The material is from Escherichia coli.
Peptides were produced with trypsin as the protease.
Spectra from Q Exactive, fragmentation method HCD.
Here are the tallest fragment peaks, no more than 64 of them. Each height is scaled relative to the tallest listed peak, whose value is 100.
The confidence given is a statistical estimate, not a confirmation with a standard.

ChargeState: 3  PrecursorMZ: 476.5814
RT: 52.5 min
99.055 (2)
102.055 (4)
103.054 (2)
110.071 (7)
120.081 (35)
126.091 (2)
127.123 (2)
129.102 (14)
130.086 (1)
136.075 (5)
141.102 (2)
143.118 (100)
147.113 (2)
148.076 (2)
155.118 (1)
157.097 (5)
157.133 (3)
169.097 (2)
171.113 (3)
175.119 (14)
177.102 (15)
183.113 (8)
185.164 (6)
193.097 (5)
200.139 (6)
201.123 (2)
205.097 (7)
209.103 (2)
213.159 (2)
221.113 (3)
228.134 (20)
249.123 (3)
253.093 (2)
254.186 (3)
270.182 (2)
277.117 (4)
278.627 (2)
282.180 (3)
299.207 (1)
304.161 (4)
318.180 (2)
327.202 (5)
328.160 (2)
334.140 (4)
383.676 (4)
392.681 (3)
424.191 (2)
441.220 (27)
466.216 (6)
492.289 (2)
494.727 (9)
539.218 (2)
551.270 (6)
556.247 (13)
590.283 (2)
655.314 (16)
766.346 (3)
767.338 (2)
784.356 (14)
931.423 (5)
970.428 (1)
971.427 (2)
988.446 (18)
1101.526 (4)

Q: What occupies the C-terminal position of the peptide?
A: The residue is arginine (R).

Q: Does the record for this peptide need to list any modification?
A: Yes, it carries carbamidomethylation on the N-terminus.

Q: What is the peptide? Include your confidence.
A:
- [Carbamidomethyl]-LGVLGFEVDHER 90%

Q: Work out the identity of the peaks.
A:
ion	m/z
Imm-E	102.055
Imm-H	110.071
Imm-F	120.081
internal GV-28	129.102
a(1)	143.118
internal GV	157.097
b(1)	171.113
y(1)	175.119
internal GF-28	177.102
internal VL-28	185.164
a(2)	200.139
internal GF	205.097
internal VL	213.159
y(3)^2	221.113
b(2)	228.134
internal FE-28	249.123
internal DH	253.093
internal GVL	270.182
internal FE	277.117
y(4)^2	278.627
a(3)	299.207
y(2)	304.161
internal LGF	318.180
b(3)	327.202
y(5)^2	328.160
internal GFE	334.140
y(6)-18^2	383.676
y(6)^2	392.681
y(3)-17	424.191
y(3)	441.220
y(7)^2	466.216
y(8)^2	494.727
y(4)-17	539.218
y(9)^2	551.270
y(4)	556.247
y(5)	655.314
y(6)-18	766.346
y(6)	784.356
y(7)	931.423
y(8)-18	970.428
y(8)-17	971.427
y(8)	988.446
y(9)	1101.526

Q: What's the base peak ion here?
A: m/z 143.118 = a(1); the first residue (L), charge 1+, minus CO.

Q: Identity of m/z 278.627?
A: At m/z 278.627 the ion is y(4)^2, which denotes the last 4 residues (DHER), charge 2+.